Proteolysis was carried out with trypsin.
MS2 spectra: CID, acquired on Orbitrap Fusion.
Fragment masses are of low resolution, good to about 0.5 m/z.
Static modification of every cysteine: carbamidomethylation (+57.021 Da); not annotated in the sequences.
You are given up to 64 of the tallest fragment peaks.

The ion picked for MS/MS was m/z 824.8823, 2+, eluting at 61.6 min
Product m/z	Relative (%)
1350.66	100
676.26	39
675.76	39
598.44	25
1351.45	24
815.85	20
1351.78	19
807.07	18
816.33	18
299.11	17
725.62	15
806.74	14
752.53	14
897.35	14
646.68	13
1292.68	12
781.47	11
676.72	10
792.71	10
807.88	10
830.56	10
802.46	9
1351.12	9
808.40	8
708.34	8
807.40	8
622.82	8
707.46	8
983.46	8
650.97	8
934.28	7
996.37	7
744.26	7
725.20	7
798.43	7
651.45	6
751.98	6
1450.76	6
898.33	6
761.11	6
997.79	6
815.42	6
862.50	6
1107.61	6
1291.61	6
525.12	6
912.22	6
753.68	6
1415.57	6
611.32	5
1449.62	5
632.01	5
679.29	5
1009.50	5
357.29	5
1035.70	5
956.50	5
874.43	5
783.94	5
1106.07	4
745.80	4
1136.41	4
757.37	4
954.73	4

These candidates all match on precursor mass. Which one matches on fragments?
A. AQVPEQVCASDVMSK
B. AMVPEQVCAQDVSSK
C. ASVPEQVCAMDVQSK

Answer: A

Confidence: 99%
Explained peaks: 897.35 y8+ | 996.37 y9+ | 1350.66 y12+ | 676.26 y12++ | 1449.62 y13+ | 725.62 y13++ | 299.11 b3+ | 525.12 b5+ | 752.53 b7+ | 983.46 b9+ | 1415.57 b13+ | 1107.61 y10-NH3+ | 815.85 prec-H2O++ | 753.68 b7+ isotope | 898.33 y8+ isotope